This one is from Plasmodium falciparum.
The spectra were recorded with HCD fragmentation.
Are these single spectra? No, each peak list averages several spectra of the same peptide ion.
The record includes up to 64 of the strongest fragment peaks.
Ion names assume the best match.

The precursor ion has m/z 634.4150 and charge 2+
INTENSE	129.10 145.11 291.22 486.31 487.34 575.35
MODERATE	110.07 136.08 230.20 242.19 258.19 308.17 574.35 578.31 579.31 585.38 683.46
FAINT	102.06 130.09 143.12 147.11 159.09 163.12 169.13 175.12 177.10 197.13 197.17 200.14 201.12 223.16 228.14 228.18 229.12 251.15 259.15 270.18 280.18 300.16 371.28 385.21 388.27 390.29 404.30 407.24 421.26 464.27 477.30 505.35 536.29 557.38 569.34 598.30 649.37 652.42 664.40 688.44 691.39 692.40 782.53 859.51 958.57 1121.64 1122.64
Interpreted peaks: 145.11 = intact tag | 230.20 = a1 | 258.19 = b1 | 291.22 = y1 | 371.28 = b2 | 390.29 = y2 | 486.31 = b3 | 487.34 = y3 | 557.38 = a4 | 585.38 = b4 | 683.46 = y5 | 782.53 = y6
Peptide: [iTRAQ4plex]-IIDVPVPVK[iTRAQ4plex] (firm, 99%)
Molecular formula: C55[13C]6H106N12[15N]2O14; Monoisotopic mass: 1266.8155 Da; Matched intensity: 48%; Backbone bonds with an ion: 7 of 8; Order not shown by the fragments: P5-V6